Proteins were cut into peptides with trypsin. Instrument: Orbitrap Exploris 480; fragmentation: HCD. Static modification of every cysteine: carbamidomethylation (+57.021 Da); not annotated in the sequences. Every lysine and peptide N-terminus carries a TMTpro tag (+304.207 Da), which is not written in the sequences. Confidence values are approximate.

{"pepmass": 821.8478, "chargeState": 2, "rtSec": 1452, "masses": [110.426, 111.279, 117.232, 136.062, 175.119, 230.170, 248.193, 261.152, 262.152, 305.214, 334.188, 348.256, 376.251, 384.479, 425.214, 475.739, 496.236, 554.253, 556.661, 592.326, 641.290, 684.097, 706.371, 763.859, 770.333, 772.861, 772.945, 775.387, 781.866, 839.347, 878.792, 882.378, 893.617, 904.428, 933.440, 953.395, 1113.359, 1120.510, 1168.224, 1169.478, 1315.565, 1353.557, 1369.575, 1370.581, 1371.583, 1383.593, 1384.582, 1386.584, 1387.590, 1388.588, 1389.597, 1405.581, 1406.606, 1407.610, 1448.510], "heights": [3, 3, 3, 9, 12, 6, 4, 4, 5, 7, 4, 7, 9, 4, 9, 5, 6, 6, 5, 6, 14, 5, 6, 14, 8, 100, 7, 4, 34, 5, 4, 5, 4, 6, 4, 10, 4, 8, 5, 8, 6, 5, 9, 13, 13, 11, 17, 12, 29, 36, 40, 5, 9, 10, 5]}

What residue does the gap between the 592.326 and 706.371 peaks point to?
The interval measures 114.045 and matches asparagine (N), residue mass 114.043.

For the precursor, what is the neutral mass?
Neutral mass = 2 × (m/z − 1.00728) = 1641.681 Da.

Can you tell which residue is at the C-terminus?
Arginine, written R.

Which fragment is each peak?
y1 +R 175.119; y2 +S 262.152; y3 +Y 425.214; y4 +E 554.253; y5 +S 641.290; y6 +E 770.333; b1 +A 376.251; b3 +SE 592.326; b4 +N 706.371; y7-H3PO4 839.347; y8-H3PO4 953.395; y10-H3PO4 1169.478; b5-H3PO4 775.387; b6-H3PO4 904.428; b8-H3PO4 1120.510; a1 348.256; parent-H3PO4++ 772.861; intact tag 305.214

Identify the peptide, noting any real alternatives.
ASENS(+79.97)ESEYSR
Chance of being right: 99%

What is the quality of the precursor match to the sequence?
The calculated m/z comes out at 821.8495, for an error of -2.0 ppm.

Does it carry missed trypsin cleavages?
Zero missed sites.

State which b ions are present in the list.
b1, b3 and b4.

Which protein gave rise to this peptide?
Putative RNA polymerase II subunit B1 CTD phosphatase RPAP2 (RPAP2, Q8IXW5), residues 311 to 321.